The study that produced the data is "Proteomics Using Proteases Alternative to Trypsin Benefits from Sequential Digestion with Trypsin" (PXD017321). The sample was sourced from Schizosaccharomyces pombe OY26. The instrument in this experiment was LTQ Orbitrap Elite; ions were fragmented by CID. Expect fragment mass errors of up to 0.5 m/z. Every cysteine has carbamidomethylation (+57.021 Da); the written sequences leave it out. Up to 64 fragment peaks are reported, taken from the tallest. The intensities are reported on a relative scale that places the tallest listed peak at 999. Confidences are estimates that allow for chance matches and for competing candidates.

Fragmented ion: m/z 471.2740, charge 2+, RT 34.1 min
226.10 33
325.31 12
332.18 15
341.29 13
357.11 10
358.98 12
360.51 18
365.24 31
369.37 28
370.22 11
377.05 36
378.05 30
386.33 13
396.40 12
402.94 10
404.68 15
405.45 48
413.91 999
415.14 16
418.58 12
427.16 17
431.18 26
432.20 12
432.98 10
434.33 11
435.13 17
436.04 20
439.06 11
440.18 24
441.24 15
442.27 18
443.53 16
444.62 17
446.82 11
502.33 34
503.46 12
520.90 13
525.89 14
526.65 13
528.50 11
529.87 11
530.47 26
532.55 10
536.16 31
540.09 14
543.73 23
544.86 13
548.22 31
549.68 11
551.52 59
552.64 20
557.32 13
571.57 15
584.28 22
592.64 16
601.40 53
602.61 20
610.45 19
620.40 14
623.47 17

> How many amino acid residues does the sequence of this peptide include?
It has 9 residues.

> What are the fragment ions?
431.18: y4 | 502.33: y5 | 601.40: y6 | 365.24: y7++ | 413.91: y8++ | 440.18: b4 | 584.28: y6-NH3 | 503.46: y5 M+1

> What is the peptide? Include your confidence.
  DPKVAVKNA, probability 0.99

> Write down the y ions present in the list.
y4, y5, y6, y7 and y8.